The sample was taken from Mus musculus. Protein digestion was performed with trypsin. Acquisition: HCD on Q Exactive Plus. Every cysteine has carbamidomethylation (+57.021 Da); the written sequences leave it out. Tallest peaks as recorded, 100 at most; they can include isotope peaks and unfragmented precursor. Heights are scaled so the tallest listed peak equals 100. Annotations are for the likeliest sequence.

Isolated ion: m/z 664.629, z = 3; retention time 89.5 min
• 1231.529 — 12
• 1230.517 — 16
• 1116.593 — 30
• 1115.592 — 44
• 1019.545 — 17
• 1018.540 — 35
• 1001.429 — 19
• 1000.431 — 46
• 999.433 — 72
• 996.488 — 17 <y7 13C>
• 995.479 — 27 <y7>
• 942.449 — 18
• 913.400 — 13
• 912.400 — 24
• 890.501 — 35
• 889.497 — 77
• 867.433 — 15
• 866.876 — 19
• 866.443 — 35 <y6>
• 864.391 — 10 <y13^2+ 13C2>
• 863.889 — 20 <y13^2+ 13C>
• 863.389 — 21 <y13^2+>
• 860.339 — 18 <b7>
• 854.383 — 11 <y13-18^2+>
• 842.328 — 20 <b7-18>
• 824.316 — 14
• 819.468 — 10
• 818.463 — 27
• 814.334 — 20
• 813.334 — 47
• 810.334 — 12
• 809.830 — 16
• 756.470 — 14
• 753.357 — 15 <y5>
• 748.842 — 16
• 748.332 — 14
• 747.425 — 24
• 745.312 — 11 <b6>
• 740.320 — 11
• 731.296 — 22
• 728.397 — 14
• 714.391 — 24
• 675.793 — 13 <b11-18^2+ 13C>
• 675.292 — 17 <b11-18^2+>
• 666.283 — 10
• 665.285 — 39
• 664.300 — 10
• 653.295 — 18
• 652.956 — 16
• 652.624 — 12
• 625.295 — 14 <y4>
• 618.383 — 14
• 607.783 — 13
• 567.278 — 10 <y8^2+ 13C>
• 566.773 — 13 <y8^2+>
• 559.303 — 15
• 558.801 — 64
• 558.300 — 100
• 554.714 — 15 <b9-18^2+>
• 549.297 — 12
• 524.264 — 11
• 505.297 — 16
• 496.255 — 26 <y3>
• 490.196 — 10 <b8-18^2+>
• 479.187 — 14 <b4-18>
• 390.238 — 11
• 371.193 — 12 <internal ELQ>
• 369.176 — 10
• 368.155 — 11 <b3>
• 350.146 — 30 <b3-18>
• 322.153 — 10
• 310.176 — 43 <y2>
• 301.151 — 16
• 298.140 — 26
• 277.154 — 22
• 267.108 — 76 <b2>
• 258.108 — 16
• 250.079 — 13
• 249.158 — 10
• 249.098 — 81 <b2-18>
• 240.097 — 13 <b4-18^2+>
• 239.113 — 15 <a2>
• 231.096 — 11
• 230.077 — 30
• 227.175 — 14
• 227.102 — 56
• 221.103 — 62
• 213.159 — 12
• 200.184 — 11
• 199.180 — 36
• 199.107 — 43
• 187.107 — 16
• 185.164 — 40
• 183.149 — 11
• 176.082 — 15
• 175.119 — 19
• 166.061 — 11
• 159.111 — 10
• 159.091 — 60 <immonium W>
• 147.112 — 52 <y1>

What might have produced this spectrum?
EHTEFTDHELQEWYK
Estimated confidence: very high, 99%
Likely interfering peptide: GGDVSVCEWYR (2+), giving 175.119 [y1]; 230.077 [b3]; 813.334 [y5]; 912.400 [y6]; 999.433 [y7]